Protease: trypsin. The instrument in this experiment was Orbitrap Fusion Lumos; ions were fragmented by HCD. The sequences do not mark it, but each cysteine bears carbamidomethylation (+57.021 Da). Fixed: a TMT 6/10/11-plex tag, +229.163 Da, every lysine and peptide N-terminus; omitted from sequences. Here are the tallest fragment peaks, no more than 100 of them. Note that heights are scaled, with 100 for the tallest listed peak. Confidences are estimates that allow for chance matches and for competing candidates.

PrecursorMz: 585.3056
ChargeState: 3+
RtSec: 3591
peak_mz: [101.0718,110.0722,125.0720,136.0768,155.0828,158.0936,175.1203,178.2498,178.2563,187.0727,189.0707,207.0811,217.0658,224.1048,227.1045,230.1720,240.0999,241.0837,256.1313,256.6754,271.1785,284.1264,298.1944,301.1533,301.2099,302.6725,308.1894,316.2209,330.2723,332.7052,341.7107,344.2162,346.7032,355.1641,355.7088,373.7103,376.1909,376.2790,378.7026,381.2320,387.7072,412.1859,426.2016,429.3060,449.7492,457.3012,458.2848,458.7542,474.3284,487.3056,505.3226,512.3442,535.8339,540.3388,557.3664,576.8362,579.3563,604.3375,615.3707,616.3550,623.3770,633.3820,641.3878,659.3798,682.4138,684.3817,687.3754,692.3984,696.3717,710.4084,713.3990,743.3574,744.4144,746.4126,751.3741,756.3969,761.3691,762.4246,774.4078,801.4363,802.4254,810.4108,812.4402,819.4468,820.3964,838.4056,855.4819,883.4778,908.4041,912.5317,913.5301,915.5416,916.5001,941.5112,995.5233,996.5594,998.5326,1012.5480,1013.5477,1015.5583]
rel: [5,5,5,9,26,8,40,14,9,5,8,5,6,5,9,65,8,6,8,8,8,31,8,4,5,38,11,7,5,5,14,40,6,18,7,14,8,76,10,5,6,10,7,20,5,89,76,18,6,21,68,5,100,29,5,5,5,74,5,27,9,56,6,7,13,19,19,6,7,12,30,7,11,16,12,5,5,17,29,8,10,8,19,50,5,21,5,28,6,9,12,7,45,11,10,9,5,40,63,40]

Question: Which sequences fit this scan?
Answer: NLM(ox)M(ox)SPGEQEK, very high, 99%

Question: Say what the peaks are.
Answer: 101.0718 (imm(Q)); 230.1720 (tag ion); 284.1264 (int(PGE)); 308.1894 (y3-H2O 2+); 316.2209 (a1); 344.2162 (b1); 376.2790 (y1); 412.1859 (int(PGEQ)); 429.3060 (a2); 449.7492 (y6-H2O 2+); 457.3012 (b2); 458.7542 (y6 2+); 505.3226 (y2); 540.3388 (b3-CH4SO); 604.3375 (b3); 615.3707 (y3-H2O); 616.3550 (y3-NH3); 633.3820 (y3); 687.3754 (b4-CH4SO); 744.4144 (y4-H2O); 751.3741 (b4); 762.4246 (y4); 774.4078 (b5-CH4SO); 801.4363 (y5-H2O); 802.4254 (y5-NH3); 810.4108 (a5); 819.4468 (y5); 820.3964 (b5-H2O); 838.4056 (b5); 916.5001 (y6)

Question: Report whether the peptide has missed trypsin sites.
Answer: Zero.